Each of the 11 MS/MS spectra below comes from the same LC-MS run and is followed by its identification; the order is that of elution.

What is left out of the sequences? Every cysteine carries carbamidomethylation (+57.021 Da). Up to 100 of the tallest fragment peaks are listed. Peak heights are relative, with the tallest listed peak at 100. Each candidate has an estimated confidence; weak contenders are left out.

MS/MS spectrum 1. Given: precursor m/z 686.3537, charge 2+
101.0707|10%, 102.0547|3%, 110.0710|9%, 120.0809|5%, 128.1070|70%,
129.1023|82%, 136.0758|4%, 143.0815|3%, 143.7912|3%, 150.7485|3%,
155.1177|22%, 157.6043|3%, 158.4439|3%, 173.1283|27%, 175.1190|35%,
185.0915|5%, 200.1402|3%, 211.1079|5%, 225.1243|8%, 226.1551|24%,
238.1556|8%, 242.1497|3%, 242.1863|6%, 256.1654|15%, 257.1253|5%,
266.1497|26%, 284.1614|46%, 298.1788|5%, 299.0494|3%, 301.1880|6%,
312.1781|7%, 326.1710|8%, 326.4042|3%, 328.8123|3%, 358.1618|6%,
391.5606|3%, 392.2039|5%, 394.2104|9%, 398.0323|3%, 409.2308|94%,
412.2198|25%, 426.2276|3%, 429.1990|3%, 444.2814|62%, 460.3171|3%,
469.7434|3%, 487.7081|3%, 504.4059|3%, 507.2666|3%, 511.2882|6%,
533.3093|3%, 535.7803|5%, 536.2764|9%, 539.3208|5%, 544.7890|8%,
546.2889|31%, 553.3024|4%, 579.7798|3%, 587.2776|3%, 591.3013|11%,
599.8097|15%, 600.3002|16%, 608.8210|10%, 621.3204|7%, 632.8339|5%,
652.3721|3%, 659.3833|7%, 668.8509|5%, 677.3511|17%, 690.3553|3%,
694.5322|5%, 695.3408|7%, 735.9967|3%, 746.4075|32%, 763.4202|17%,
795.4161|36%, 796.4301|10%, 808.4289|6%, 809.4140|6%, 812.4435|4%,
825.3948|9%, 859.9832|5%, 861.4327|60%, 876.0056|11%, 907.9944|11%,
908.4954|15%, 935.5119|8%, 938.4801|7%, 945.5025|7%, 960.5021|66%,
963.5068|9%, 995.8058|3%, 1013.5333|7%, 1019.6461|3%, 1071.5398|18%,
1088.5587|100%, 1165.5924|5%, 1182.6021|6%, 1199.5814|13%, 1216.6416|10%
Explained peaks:
mz,ion
175.12,y1
312.18,y2
409.23,y3
546.29,y4
746.41,y6
861.43,y7
960.50,y8
1088.56,y9
544.79,y9(2+)
284.16,b2
412.22,b3
511.29,b4
392.20,y3-NH3
1071.54,y9-NH3
535.78,y9-H2O(2+)
536.28,y9-NH3(2+)
1199.58,y10-NH3
599.81,y10-H2O(2+)
600.30,y10-NH3(2+)
266.15,b2-H2O
394.21,b3-H2O
695.34,b6-H2O
808.43,b7-H2O
809.41,b7-NH3
128.11,a1
256.17,a2
677.35,precursor-H2O(2+)
257.13,QQ internal
101.07,imm. Q
110.07,imm. H
Leading candidate: [+42.0106]-LQQVDSLHPHR
How sure: 90%
Could also be: none found

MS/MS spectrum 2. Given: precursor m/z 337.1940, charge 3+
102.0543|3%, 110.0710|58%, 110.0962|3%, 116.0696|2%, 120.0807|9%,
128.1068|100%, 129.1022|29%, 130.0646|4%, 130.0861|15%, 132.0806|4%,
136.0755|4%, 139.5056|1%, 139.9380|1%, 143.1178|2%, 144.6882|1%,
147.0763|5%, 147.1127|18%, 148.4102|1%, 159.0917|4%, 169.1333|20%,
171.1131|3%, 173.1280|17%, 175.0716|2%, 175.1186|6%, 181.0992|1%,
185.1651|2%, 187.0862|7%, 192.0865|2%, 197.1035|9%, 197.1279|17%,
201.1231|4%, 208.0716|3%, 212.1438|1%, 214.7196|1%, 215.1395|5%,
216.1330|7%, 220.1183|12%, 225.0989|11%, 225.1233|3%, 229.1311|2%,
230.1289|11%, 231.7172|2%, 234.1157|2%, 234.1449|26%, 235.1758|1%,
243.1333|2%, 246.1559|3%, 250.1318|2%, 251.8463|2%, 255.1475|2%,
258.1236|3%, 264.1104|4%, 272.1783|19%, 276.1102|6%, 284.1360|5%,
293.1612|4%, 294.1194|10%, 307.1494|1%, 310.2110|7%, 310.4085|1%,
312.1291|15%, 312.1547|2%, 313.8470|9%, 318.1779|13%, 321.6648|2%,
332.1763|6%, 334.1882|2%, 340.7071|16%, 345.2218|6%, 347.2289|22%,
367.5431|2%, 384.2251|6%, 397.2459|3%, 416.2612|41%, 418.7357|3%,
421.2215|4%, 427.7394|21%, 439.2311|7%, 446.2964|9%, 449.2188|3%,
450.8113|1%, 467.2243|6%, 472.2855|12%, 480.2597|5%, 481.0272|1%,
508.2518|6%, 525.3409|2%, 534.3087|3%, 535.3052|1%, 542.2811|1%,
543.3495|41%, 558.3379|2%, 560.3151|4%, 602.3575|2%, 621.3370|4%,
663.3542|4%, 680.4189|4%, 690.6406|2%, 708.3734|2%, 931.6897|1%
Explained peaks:
mz,ion
147.11,y1
234.14,y2
347.23,y3
446.30,y4
543.35,y5
272.18,y5(2+)
340.71,y6(2+)
384.23,y7(2+)
427.74,y8(2+)
243.13,b2
467.22,b4
234.12,b4(2+)
332.18,b6(2+)
129.10,y1-H2O
130.09,y1-NH3
216.13,y2-H2O
525.34,y5-H2O
418.74,y8-H2O(2+)
225.12,b2-H2O
312.15,b3-H2O
449.22,b4-H2O
128.11,a1
215.14,a2
439.23,a4
147.08,SS-CO internal
169.13,PV-CO internal
173.13,LS-CO internal
175.07,SS internal
197.10,SH-CO internal
197.13,PV internal
201.12,LS internal
225.10,SH internal
294.12,SSH-H2O internal
310.21,PVL internal
312.13,SSH internal
334.19,HPV internal
397.25,PVLS internal
421.22,SHPV internal
110.07,imm. H
Leading candidate: [+42.0106]-LSSHPVLSK
How sure: 99%
Could also be: none found

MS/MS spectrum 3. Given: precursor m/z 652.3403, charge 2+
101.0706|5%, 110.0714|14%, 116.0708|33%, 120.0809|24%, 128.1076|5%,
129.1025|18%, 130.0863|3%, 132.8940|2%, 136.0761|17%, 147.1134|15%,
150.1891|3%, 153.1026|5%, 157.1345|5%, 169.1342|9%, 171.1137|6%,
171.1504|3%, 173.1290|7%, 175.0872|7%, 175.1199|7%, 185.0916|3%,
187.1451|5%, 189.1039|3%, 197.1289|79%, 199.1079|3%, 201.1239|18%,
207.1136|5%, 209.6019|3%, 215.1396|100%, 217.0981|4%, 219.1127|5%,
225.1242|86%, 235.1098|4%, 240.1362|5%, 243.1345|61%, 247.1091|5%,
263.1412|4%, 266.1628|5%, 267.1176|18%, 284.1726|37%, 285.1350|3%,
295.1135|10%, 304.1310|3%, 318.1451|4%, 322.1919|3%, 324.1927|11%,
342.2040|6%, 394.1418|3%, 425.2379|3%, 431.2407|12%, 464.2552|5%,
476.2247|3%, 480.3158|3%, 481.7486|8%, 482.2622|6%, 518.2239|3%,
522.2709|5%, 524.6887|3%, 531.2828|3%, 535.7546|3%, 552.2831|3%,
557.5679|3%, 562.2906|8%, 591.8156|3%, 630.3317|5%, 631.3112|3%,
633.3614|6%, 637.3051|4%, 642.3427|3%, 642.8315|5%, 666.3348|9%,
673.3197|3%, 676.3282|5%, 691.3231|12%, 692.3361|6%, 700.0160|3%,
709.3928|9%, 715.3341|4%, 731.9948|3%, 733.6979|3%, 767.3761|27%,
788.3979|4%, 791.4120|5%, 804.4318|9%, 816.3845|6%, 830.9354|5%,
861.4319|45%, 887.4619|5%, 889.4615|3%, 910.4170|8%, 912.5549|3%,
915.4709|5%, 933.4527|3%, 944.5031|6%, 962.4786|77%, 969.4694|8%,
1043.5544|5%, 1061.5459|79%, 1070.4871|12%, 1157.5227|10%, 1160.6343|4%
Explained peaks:
mz,ion
147.11,y1
284.17,y2
431.24,y3
562.29,y4
691.32,y5
861.43,y7
962.48,y8
481.75,y8(2+)
1061.55,y9
531.28,y9(2+)
1160.63,y10
243.13,b2
342.20,b3
129.10,y1-H2O
130.09,y1-NH3
266.16,y2-H2O
673.32,y5-H2O
1043.55,y9-H2O
522.27,y9-H2O(2+)
225.12,b2-H2O
324.19,b3-H2O
425.24,b4-H2O
482.26,b5-H2O
116.07,a1
215.14,a2
171.11,GI internal
173.13,VT-CO internal
201.12,VT internal
285.14,FH internal
110.07,imm. H
120.08,imm. F
Leading candidate: [+42.0106]-TVVTGIEMFHK
How sure: 99%
Could also be: none found

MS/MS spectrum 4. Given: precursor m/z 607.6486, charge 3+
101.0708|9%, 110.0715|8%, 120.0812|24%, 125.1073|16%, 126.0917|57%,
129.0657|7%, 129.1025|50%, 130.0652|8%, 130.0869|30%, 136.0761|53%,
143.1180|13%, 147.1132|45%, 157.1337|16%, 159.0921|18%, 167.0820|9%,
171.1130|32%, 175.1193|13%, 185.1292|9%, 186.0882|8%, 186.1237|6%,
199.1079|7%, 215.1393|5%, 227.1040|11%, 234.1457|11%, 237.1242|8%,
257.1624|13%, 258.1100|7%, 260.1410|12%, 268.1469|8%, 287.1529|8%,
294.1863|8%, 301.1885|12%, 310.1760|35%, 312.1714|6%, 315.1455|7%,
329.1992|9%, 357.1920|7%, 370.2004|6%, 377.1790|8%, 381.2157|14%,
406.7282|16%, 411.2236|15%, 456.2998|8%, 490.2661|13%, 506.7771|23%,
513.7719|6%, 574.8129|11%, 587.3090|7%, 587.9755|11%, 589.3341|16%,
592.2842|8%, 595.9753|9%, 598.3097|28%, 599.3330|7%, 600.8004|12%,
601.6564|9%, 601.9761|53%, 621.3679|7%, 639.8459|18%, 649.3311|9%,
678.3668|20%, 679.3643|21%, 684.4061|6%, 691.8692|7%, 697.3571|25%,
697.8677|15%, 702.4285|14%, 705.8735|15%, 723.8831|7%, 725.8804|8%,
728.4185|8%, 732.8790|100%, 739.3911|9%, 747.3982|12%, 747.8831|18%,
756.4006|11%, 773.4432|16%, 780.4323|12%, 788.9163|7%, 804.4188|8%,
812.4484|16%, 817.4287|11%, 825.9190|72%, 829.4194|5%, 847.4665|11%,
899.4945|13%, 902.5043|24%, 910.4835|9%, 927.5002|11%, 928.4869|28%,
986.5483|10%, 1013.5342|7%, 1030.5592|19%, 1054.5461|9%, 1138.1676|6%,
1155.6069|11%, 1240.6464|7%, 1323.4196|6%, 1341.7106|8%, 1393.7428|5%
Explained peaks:
mz,ion
147.11,y1
310.18,y2
411.22,y3
621.37,y5
847.47,y7
639.85,y11(2+)
697.36,y12(2+)
732.88,y13(2+)
825.92,y14(2+)
171.11,b1
357.19,b2
600.80,b10(2+)
649.33,b11(2+)
705.87,b12(2+)
129.10,y1-H2O
130.09,y1-NH3
723.88,y13-H2O(2+)
592.28,b10-NH3(2+)
747.88,b13-NH3(2+)
143.12,a1
329.20,a2
601.66,precursor-H2O(3+)
601.98,precursor-NH3(3+)
101.07,AG-CO internal
129.07,AG internal
199.11,PE-CO internal
215.14,LT internal
227.10,PE internal
120.08,imm. F
136.08,imm. Y
159.09,imm. W
Leading candidate: [+42.0106]-KWADFAGRPEPLTYK
How sure: 99%
Could also be: none found

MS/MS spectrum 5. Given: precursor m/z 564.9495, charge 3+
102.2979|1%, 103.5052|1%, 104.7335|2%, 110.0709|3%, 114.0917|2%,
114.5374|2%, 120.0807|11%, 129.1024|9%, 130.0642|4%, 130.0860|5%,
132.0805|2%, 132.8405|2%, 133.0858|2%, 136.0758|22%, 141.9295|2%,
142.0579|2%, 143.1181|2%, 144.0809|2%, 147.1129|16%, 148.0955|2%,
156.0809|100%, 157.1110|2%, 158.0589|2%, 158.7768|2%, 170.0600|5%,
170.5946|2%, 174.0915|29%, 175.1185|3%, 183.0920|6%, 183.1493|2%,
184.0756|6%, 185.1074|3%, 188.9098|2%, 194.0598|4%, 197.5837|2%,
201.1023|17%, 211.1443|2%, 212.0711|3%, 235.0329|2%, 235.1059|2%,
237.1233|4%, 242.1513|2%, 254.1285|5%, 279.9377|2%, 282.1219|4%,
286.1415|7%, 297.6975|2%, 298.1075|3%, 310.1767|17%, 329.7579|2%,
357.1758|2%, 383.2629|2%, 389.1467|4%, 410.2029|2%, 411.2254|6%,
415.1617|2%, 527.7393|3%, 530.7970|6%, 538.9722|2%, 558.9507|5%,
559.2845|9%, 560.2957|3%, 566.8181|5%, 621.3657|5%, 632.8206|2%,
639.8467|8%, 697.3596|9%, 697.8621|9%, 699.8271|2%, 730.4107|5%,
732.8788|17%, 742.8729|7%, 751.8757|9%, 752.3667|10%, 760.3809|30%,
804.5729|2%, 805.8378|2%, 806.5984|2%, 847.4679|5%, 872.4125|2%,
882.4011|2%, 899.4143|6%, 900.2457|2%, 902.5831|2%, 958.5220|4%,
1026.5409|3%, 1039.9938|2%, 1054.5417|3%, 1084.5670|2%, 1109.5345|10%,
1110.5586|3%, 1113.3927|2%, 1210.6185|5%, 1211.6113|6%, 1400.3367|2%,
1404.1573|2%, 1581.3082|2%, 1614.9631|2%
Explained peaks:
mz,ion
147.11,y1
310.18,y2
411.23,y3
621.37,y5
530.80,y9(2+)
639.85,y11(2+)
697.36,y12(2+)
732.88,y13(2+)
415.16,b3
129.10,y1-H2O
130.09,y1-NH3
282.12,b2-H2O
527.74,b9-H2O(2+)
201.10,a1
558.95,precursor-H2O(3+)
120.08,imm. F
136.08,imm. Y
559.28,precursor-H2O(3+) iso1
697.86,y12(2+) iso1
Leading candidate: [+42.0106]-WADFAGRPEPLTYK
How sure: 99%
Could also be: none found

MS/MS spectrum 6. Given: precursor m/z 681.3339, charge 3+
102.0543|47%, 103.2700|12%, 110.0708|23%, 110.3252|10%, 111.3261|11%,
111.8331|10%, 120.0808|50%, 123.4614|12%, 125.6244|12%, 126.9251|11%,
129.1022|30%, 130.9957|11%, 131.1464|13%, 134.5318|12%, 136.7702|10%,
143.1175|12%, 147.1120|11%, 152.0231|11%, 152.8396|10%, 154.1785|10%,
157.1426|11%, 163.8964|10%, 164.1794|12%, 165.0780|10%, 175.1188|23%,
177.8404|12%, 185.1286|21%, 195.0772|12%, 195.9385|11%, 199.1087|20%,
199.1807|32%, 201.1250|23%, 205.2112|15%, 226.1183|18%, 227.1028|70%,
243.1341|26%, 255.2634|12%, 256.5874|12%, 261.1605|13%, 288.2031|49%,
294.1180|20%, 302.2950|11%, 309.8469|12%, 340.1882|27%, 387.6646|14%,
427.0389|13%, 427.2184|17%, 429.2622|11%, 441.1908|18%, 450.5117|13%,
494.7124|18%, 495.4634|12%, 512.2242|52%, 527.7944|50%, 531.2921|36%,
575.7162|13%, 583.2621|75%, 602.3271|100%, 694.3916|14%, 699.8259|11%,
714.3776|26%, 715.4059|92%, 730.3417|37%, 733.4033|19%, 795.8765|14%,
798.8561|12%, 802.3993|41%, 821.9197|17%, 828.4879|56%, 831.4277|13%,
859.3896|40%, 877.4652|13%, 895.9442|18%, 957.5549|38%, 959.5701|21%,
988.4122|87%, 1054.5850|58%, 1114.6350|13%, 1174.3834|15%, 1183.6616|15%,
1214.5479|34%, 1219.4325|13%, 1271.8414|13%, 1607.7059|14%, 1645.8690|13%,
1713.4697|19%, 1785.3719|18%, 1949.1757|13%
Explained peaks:
mz,ion
175.12,y1
288.20,y2
531.29,y4
602.33,y5
715.41,y6
828.49,y7
957.55,y8
1054.59,y9
527.79,y9(2+)
294.12,b3
441.19,b4
512.22,b5
583.26,b6
730.34,b7
859.39,b8
988.41,b9
494.71,b9(2+)
185.13,LA internal
199.11,EP-CO internal
227.10,EP internal
243.13,EL internal
340.19,PEL internal
102.05,imm. E
110.07,imm. H
120.08,imm. F
Leading candidate: [+42.0106]-GGHFAAFEEPELLAQDIR
How sure: 99%
Could also be: none found

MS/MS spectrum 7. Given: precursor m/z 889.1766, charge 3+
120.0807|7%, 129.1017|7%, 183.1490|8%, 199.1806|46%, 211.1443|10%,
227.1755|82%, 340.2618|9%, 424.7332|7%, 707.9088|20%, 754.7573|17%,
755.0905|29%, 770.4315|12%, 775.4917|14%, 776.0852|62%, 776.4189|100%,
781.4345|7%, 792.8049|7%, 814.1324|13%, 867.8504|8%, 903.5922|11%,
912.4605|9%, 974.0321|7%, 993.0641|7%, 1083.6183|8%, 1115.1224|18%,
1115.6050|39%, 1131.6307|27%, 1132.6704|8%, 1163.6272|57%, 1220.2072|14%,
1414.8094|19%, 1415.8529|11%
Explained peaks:
mz,ion
775.49,y6
903.59,y7
1414.81,y12
707.91,y12(2+)
781.43,y13(2+)
1115.12,y19(2+)
1163.63,y20(2+)
227.18,b2
340.26,b3
993.06,y17-H2O(2+)
1131.63,y20-CH4SO(2+)
199.18,a2
867.85,precursor-CH4SO(3+)
183.15,LP-CO internal
211.14,LP internal
120.08,imm. F
Leading candidate: IILPPEKELAM[+15.9949]PGEDLKFNLILR
How sure: 90%
Could also be: none found

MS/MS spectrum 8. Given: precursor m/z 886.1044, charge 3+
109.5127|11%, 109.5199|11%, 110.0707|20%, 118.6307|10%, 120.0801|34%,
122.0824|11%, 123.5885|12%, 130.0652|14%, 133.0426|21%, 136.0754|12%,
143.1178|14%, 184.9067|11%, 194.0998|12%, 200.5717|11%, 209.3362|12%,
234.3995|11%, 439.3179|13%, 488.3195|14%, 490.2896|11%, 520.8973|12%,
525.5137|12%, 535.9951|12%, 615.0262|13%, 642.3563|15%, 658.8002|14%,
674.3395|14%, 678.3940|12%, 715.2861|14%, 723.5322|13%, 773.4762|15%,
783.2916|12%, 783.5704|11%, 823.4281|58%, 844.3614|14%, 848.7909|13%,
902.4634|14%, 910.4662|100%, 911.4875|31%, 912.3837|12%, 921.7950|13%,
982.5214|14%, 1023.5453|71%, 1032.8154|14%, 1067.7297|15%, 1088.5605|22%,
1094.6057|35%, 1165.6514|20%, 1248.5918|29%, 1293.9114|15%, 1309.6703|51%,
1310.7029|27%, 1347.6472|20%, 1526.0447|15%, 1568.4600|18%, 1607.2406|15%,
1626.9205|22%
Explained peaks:
mz,ion
488.32,y4
823.43,y7
910.47,y8
1023.55,y9
1094.61,y10
1309.67,y13
902.46,b9
1347.65,b12
143.12,a2
110.07,imm. H
120.08,imm. F
133.04,imm. C(cam)
136.08,imm. Y
Leading candidate: GLFYIHGGGWCVGSAALSGYDLLSR
How sure: 90%
Could also be: none found

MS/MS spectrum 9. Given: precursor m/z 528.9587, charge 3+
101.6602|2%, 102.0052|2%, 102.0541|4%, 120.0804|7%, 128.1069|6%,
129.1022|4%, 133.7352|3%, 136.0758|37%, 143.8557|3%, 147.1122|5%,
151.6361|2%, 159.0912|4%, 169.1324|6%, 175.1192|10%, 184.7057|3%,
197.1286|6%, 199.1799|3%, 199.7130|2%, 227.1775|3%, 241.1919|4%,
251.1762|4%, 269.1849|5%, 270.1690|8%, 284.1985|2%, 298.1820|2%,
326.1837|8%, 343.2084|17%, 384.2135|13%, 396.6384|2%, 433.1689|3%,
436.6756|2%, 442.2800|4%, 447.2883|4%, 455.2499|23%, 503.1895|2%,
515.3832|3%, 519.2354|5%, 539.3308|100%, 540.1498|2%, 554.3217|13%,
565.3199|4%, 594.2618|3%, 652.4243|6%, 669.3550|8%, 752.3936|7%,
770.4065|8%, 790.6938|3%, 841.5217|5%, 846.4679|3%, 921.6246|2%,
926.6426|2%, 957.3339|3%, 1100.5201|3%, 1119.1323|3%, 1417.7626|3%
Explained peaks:
mz,ion
175.12,y1
343.21,y3
442.28,y4
539.33,y5
270.17,y5(2+)
652.42,y6
269.18,b2
384.21,b3
455.25,b4
554.32,b5
669.36,b6
770.41,b7
326.18,y3-NH3
251.18,b2-H2O
752.39,b7-H2O
128.11,a1
241.19,a2
169.13,PV-CO internal
197.13,PV internal
136.08,imm. Y
Leading candidate: [+42.0106]-LLDAVDTYIPVPAR
How sure: 99%
Could also be: none found

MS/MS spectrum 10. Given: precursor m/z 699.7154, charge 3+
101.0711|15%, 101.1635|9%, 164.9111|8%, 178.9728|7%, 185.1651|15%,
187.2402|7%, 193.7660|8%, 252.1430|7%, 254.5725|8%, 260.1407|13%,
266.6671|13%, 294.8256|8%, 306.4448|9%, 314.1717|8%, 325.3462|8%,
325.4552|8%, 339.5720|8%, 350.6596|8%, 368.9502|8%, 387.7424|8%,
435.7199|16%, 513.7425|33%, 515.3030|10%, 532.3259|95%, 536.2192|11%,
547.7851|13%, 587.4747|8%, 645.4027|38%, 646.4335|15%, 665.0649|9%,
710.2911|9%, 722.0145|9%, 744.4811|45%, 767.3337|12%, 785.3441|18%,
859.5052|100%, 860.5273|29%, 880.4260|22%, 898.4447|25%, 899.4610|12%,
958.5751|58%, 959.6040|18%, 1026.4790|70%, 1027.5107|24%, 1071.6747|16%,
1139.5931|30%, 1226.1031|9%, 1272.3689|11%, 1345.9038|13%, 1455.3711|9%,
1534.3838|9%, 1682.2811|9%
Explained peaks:
mz,ion
532.33,y4
266.67,y4(2+)
645.40,y5
744.48,y6
859.51,y7
958.58,y8
1071.67,y9
785.34,b6
1026.48,b8
513.74,b8(2+)
515.30,y4-NH3
767.33,b6-H2O
880.43,b7-H2O
260.14,a2
314.17,VDV internal
101.07,imm. Q
Leading candidate: TWSHWSIQIVDVIPFLR
How sure: 90%
Could also be: none found

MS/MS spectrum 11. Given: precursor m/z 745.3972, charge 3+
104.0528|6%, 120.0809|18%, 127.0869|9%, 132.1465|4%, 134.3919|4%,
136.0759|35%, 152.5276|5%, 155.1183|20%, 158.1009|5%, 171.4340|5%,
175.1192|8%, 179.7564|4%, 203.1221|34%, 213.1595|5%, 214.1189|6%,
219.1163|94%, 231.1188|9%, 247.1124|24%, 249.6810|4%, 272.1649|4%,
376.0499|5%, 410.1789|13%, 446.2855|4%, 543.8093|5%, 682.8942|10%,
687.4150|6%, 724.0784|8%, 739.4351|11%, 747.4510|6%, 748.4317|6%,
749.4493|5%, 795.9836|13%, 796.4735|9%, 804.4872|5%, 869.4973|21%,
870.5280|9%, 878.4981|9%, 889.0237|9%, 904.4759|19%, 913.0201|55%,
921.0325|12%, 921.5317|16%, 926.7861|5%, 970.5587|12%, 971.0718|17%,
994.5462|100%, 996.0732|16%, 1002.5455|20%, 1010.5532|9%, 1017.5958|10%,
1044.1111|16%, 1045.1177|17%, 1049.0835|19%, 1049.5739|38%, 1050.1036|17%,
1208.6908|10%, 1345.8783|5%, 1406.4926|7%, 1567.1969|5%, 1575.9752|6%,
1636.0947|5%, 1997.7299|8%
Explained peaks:
mz,ion
175.12,y1
682.89,y11(2+)
739.44,y12(2+)
869.50,y14(2+)
913.02,y15(2+)
994.55,y16(2+)
247.11,b2
410.18,b3
219.12,a2
104.05,imm. M
120.08,imm. F
136.08,imm. Y
Leading candidate: M[+15.9949]VYSFILRPSMFPLLTFR
How sure: 90%
Could also be: none found

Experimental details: Sample origin: Homo sapiens. Enzyme used for proteolysis: trypsin. Fragmentation type: HCD.